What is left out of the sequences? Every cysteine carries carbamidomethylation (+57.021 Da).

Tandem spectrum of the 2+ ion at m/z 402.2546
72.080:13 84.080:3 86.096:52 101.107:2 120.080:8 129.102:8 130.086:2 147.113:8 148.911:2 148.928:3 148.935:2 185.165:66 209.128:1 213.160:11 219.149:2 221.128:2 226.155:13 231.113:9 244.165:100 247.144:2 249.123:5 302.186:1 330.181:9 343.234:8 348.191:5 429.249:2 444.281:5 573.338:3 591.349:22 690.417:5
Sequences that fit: {"LVFTVPK": "99%"}
Modified residues: none; Theoretical neutral mass: 802.4953 Da; Error: -0.8 ppm; Explained intensity: 97%; Cleavages seen: 6 of 6; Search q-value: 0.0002; Neutral mass: 802.495 Da; Order not shown by the fragments: none
What each peak is:
72.080 13 imm. V
84.080 3 imm. K-17
86.096 52 imm. L/I
101.107 2 imm. K
120.080 8 imm. F
129.102 8 y1-18
130.086 2 y1-17
147.113 8 y1
148.911 2 ?
148.928 3 ?
148.935 2 ?
185.165 66 a2
209.128 1 ?
213.160 11 b2
219.149 2 internal-VF-28
221.128 2 internal-FT-28
226.155 13 y2-18
231.113 9 internal-FT-18
244.165 100 y2
247.144 2 internal-VF
249.123 5 internal-FT
302.186 1 ?
330.181 9 internal-VFT-18
343.234 8 y3
348.191 5 internal-VFT
429.249 2 ?
444.281 5 y4
573.338 3 y5-18
591.349 22 y5
690.417 5 y6

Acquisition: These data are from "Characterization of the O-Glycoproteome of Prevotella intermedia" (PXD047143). Origin (species): Prevotella intermedia ATCC 25611 = DSM 20706. Recorded for this sample: strain: ATCC 25611. Proteins were cut into peptides with trypsin. Mass spectrometer used: Orbitrap Fusion Lumos.